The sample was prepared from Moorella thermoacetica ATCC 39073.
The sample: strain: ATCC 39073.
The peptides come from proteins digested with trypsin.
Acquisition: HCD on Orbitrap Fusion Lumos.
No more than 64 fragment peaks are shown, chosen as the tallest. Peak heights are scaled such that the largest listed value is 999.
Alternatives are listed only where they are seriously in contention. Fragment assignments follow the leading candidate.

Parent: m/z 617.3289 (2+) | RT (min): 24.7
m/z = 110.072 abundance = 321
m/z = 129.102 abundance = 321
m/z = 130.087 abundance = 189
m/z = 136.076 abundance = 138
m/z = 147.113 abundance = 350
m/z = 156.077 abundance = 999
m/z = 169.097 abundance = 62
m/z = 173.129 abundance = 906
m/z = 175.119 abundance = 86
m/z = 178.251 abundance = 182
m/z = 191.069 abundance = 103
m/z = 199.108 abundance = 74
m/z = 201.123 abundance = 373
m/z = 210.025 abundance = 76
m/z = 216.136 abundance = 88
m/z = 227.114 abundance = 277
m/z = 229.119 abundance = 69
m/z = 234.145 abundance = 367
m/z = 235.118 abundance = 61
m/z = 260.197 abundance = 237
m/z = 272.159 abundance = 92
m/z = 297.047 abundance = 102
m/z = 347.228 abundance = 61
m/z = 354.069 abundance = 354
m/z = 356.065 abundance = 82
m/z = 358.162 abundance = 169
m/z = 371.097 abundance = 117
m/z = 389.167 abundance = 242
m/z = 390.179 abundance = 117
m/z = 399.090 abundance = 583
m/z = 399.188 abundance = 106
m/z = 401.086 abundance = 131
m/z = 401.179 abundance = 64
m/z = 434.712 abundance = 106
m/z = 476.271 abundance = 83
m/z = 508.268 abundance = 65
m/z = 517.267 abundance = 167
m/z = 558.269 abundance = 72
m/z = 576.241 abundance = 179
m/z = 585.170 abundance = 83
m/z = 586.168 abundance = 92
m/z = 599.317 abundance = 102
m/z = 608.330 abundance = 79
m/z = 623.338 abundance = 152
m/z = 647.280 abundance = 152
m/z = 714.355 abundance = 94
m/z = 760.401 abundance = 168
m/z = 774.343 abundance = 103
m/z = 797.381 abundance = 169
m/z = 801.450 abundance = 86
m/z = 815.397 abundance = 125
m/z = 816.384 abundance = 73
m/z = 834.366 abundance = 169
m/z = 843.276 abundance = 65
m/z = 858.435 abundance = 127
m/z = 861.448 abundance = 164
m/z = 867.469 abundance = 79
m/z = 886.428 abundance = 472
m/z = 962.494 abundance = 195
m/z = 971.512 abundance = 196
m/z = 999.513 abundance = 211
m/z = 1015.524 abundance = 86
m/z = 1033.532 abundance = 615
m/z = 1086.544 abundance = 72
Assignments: y1 +K at 147.113 | y2 +L at 260.197 | y4 +SE at 476.271 | y5 +F at 623.338 | y6 +H at 760.401 | y7 +T at 861.448 | y8 +T at 962.494 | y9 +A at 1033.532 | y9^2 at 517.267 | b2 +TV at 201.123 | b3 +A at 272.159 | y1-18 at 129.102 | y1-17 at 130.087 | y9-18 at 1015.524 | y9-18^2 at 508.268 | a2 at 173.129 | immonium H at 110.072
Hits:
- TVATTHFSELK	99%
PTMs: none
Elemental formula: C55H88N14O18
Mass error: +2.5 ppm
Intensity explained: 37%
Cleavages seen: 8 of 10
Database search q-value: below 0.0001
Residues whose order the peaks leave open: T1-V2, S8-E9